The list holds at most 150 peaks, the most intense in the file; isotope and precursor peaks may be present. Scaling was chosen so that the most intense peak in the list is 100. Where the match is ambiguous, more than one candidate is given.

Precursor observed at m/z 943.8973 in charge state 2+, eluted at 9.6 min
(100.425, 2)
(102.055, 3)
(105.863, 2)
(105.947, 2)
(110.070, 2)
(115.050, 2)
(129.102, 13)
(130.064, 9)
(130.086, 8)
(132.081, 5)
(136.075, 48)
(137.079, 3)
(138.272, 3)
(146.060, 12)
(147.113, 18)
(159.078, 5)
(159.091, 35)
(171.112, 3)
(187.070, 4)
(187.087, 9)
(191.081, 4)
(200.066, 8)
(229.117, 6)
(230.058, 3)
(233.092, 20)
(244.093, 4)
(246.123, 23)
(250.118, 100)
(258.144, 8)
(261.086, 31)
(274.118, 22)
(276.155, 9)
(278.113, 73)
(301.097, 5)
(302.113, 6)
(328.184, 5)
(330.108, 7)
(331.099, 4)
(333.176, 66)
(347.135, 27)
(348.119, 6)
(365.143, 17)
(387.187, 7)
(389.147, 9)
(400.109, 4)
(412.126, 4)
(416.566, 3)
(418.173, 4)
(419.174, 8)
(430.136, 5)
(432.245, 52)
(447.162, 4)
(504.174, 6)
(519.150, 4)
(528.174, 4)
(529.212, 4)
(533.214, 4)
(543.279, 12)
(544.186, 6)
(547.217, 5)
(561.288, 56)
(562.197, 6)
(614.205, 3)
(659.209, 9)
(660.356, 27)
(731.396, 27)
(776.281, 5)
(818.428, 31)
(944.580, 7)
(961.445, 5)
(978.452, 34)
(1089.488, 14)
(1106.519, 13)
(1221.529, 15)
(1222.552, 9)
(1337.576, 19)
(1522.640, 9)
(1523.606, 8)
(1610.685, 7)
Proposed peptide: NYSWDDQC[Carbamidomethyl]SAVEVGEK
Assignment confidence: almost certain, 99%
Precursor mass error: +0.6 ppm | Share of listed intensity explained: 80% | Backbone bonds with an ion: 13 of 15 | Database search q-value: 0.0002 | Order taken from the database: N1-Y2, W4-D5
Peak labels:
a2: 250.118
b2: 278.113
y3: 333.176
y5: 561.288
y4: 432.245
immonium Y: 136.075
immonium W: 159.091
y9: 978.452
b2-NH3: 261.086
y8: 818.428
b3-H2O: 347.135
y6: 660.356
y7: 731.396
internal SW-CO: 246.123
internal SW: 274.118
y1: 147.113
b3: 365.143
y11: 1221.529
y10-NH3: 1089.488
y1-H2O: 129.102
y10: 1106.519
y5-H2O: 543.279
y13: 1522.640
internal SWD: 389.147
y2: 276.155
y2-H2O: 258.144
y1-NH3: 130.086
internal SAVE: 387.187
internal VE: 229.117
internal WD: 302.113
internal SWDD: 504.174
b3-NH3: 348.119
internal SA: 159.078
internal VEV: 328.184
internal QC[Carbamidomethyl]SA: 447.162
internal DDQC[Carbamidomethyl]: 519.150
internal C[Carbamidomethyl]SAV: 418.173
internal GE: 187.070
internal DQ: 244.093
b4-H2O: 533.214
immonium Y isotope: 137.079
internal AV: 171.112
immonium E: 102.055

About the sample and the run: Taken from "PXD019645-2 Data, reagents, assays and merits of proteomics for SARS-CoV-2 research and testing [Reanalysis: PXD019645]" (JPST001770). The proteins underwent trypsin digestion. Acquired on Orbitrap Fusion Lumos.